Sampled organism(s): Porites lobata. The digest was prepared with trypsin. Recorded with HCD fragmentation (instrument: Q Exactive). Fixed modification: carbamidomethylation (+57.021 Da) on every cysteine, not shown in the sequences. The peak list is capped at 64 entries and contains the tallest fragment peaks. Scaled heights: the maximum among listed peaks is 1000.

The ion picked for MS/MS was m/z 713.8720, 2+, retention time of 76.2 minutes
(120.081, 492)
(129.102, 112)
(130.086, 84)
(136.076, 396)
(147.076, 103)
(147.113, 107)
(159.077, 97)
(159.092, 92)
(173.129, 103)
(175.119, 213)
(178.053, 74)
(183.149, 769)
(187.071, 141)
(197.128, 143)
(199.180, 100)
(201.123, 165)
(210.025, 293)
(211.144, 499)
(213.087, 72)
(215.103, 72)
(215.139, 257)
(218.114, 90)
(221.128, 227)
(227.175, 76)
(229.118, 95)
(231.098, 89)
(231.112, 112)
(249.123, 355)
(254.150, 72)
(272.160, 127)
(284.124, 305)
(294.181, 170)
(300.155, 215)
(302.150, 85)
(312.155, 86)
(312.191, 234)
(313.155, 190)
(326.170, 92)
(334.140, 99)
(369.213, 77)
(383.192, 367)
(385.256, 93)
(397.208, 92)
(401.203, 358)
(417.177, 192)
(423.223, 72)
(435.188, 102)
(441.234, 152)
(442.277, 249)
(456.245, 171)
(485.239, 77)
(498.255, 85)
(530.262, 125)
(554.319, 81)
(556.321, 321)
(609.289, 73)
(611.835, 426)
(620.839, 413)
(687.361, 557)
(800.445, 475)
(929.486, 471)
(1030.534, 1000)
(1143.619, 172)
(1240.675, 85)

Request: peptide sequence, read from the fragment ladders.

The precursor ion at m/z 713.8720 carries charge 2+, so its neutral mass is 1425.729 Da.

Stepping through the y ions from the C-terminus, beginning from water plus a proton (19.018):
y1 175.119: +156.101 = R
y3 385.256: +210.137 = a gap that may be L/I + P (this step gives no order)
y4 442.277: +57.021 = G
y5 556.321: +114.044 = N
y6 687.361: +131.040 = M
y7 800.445: +113.084 = L/I
y8 929.486: +129.041 = E
y9 1030.534: +101.048 = T
y10 1143.619: +113.085 = L/I
y11 1240.675: +97.056 = P
Subtract the last y ion from the whole peptide (MH+): 186.06 = a gap that may be W, or A + D, or E + G (this step gives no order)

b series, N-terminal residue first, counted from a proton (1.007):
b? 187.071: +186.064 = a gap that may be W, or A + D, or E + G (this step gives no order)
b? 284.124: +97.053 = P
b? 397.208: +113.084 = L/I
b? 498.255: +101.047 = T

That gives [186.064]PLTELMNG[210.137]R; these steps do not settle the rest. Mass does not tell L from I, so L stands for either.

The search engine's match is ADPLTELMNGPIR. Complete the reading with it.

AD accounts for the 186.064 gap (calc. 186.064).
PI accounts for the 210.137 gap (calc. 210.137).
Total: 1425.729 Da calculated, 1425.729 Da from the precursor.

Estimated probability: 99%
Fragment ions:
ion	m/z
y1	175.119
y3	385.256
y4	442.277
y5	556.321
y6	687.361
y7	800.445
y8	929.486
y9	1030.534
y10	1143.619
y11	1240.675
y11^2+	620.839
b2	187.071
b3	284.124
b4	397.208
b5	498.255
y8-H2O^2+	456.245
y11-H2O^2+	611.835
b6-H2O	609.289
a2	159.077
a4	369.213
internal-PL-CO	183.149
internal-LT-H2O	197.128
internal-PL	211.144
internal-DP	213.087
internal-LT	215.139
internal-TE	231.098
internal-PLT-H2O	294.181
internal-PLT	312.191
internal-DPL	326.170
internal-PLTE	441.234
internal-PLTEL	554.319